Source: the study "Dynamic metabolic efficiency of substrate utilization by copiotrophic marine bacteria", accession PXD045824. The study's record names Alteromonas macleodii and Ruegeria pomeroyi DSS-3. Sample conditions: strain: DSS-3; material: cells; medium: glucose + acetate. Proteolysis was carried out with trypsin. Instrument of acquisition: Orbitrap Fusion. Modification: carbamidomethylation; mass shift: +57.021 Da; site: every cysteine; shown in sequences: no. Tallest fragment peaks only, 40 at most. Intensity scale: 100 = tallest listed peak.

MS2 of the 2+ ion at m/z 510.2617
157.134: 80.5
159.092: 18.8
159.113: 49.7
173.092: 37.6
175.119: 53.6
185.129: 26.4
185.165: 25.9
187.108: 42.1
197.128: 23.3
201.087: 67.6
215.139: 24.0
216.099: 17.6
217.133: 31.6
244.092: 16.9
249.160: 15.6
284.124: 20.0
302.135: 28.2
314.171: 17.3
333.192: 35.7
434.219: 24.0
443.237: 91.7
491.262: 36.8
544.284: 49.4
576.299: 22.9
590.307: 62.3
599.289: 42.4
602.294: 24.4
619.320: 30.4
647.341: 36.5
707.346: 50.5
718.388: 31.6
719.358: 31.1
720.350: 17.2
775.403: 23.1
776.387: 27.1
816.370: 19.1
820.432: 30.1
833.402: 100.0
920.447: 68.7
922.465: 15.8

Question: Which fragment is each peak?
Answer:
m/z 333.192: y(2) +WK
m/z 491.262: y(4) +GT
m/z 619.320: y(5) +Q
m/z 718.388: y(6) +V
m/z 920.447: y(8) +SD
m/z 187.108: b(2) +VS
m/z 302.135: b(3) +D
m/z 602.294: y(5)-NH3
m/z 284.124: b(3)-H2O
m/z 159.113: a(2)
m/z 159.092: Imm-W

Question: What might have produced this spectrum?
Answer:
- VSDVQGTWK, almost certain, 99%